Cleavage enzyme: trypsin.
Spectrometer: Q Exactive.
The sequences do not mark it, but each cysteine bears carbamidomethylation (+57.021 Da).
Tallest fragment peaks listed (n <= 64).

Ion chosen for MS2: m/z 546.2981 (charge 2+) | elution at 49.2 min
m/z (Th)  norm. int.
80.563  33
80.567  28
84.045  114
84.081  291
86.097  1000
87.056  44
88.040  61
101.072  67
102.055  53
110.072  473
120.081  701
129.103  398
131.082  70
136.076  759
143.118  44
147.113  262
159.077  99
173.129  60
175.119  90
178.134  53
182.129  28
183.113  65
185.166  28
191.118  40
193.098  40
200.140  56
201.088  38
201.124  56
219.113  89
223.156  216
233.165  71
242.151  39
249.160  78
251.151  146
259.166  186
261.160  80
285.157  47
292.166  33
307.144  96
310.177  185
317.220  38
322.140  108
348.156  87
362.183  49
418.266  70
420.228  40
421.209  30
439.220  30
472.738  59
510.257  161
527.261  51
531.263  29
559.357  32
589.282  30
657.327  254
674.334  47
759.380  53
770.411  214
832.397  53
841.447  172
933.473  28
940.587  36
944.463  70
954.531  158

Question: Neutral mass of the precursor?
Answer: Applying (m/z − 1.00728) × 2 yields 1090.582 Da.

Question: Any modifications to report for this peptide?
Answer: None to report.

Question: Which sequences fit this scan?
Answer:
* HLEFFTGLK (99%)

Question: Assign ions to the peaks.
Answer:
y1 147.113
y3 317.220
y4 418.266
y7 841.447
y8 954.531
b2 251.151
b4 527.261
b5 674.334
b7 832.397
y1-H2O 129.103
y4-NH3++ 201.124
b3-H2O 362.183
a2 223.156
E-H2O immonium 84.045
K-NH3 immonium 84.081
L/I immonium 86.097
E immonium 102.055
H immonium 110.072
F immonium 120.081
Likely also present: TGYLFAEYK [z=2] - b2 159.077, y2 310.177, b3 322.140, y3 439.220, y4 510.257, y5 657.327, y6 770.411, y7 933.473